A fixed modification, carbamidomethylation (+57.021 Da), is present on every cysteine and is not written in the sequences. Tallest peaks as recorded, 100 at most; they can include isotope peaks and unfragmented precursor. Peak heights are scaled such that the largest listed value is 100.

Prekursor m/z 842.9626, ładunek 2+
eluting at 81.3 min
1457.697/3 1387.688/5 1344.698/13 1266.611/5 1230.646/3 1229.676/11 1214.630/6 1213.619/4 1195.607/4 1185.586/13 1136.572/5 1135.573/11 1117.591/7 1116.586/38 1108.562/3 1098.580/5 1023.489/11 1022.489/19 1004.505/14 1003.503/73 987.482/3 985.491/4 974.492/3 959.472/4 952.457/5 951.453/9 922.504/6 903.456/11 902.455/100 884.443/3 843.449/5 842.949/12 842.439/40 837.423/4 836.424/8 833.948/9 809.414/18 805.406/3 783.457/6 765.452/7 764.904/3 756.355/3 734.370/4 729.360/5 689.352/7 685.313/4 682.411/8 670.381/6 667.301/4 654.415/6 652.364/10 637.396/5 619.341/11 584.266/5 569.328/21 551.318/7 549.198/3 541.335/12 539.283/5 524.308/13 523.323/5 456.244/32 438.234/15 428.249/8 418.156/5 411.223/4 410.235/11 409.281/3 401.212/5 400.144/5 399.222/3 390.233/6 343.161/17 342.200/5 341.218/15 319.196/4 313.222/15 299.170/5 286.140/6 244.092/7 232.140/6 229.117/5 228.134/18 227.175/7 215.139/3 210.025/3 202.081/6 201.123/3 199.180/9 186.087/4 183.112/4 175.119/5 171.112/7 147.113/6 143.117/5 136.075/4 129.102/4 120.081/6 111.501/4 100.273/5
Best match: LGGLDLLTPADTQATAK (very strong, 99%)
Modified residues: none; Elemental formula: C73H125N19O26; Theoretical neutral mass: 1683.9043 Da; Precursor mass error: +3.8 ppm; Intensity explained: 60%; Backbone bonds with an ion: 13 of 16; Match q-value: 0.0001; From protein: SUMO-activating enzyme subunit (AXG93_3384s1190, A0A176WH66); Protein positions: 551-567; Taxon: Marchantia polymorpha
Explained peaks:
129.102	y1-18
143.117	a2
147.113	y1
171.112	b2
199.180	internal-LL-28
201.123	y2-17
215.139	internal-LT
227.175	internal-LL
228.134	b3
229.117	internal-LD
286.140	internal-GLD
313.222	a4
319.196	y3
341.218	b4
342.200	internal-LDL
343.161	internal-GGLD
390.233	y4
399.222	internal-GLDL
428.249	a5
438.234	b5-18
456.244	b5
541.335	a6
551.318	b6-18
569.328	b6
584.266	internal-PADTQA
619.341	y6
654.415	a7
682.411	b7
734.370	y7
765.452	b8-18
783.457	b8
805.406	y8
833.948	precursor-18(2+)
884.443	y9-18
902.455	y9
903.456	y9 13C
985.491	y10-18
1003.503	y10
1004.505	y10 13C
1098.580	y11-18
1116.586	y11
1117.591	y11 13C
1229.676	y12
1344.698	y13
Probable co-eluting peptide: NSDTMIADFGESAIGR, charge 2, m/z 842.39; its peaks: y1 175.119, b2 202.081, y2 232.140, b4 418.156, b5 549.198, y7 689.352, y8 836.424, y9 951.453, y10 1022.489, y11 1135.573, y12 1266.611

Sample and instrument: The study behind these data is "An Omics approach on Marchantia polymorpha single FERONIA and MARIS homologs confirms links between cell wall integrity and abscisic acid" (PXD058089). The sample was prepared from Marchantia polymorpha. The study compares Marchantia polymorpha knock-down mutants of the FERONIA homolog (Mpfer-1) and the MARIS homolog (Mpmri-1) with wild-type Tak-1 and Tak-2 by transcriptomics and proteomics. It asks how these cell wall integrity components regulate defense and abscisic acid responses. Experimental condition: run type: fraction series; material: thallus with rhizoids; pooled conditions: Tak-1, Tak-2, Mpfer-1, Mpmri-1; extract: strong cation exchange fractionation; fraction: SCX fraction 6. Peptides were generated by digestion with trypsin. Instrument: Q Exactive Plus (fragmentation by HCD).